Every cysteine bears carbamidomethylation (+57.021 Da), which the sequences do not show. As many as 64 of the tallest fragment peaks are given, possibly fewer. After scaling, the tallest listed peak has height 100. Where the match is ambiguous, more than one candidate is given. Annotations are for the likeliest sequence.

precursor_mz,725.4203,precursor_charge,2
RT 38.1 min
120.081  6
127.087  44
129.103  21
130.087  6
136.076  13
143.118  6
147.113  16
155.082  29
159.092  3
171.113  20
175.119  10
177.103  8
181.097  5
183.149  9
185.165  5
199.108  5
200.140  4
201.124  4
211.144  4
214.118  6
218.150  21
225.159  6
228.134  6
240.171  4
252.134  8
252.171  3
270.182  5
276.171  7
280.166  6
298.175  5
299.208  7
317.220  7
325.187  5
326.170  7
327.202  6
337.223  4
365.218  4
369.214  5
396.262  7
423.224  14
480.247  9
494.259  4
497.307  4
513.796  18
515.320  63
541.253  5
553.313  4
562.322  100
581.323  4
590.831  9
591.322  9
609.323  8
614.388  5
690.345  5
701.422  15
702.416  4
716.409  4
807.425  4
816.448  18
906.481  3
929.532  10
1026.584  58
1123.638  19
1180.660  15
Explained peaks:
127.087  GP-CO internal
129.103  y1-H2O+
130.087  y1-NH3+
143.118  a2+
147.113  y1+
155.082  GP internal
171.113  b2+
181.097  PT-H2O internal
183.149  PL-CO internal
199.108  PT internal
200.140  y2-H2O+
201.124  y2-NH3+
211.144  PL internal
214.118  GVG internal
218.150  y2+
252.134  GPP internal
252.171  b3-H2O+
270.182  b3+
280.166  VPT-H2O internal
298.175  VPT internal
299.208  y3-H2O+
317.220  y3+
326.170  PLD internal
327.202  b4+
365.218  GPPL internal
369.214  PTVA internal
423.224  PPLD internal
497.307  y5-H2O+
513.796  y10++
515.320  y5+
553.313  y11-H2O++
562.322  y11++
590.831  y12++
609.323  PPLDSV internal
614.388  y6+
701.422  y7+
716.409  parent-H2O++
816.448  y8+
929.532  y9+
1026.584  y10+
1123.638  y11+
1180.660  y12+
Possible peptides:
1) IGVGPPLDSVPTVAK (high)
Elemental formula: C66H112N16O20 | Calculated monoisotopic mass: 1448.8239 Da | Intensity explained: 83% | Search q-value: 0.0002 | Observed mass: 1448.826 Da

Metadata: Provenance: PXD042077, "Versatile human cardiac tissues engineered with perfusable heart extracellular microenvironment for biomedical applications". This one is from Sus scrofa domesticus. Experimental condition: material: decellularized heart extracellular matrix hydrogel. Digestion of the proteins employed trypsin. How were the spectra acquired? On Q Exactive HF, using HCD.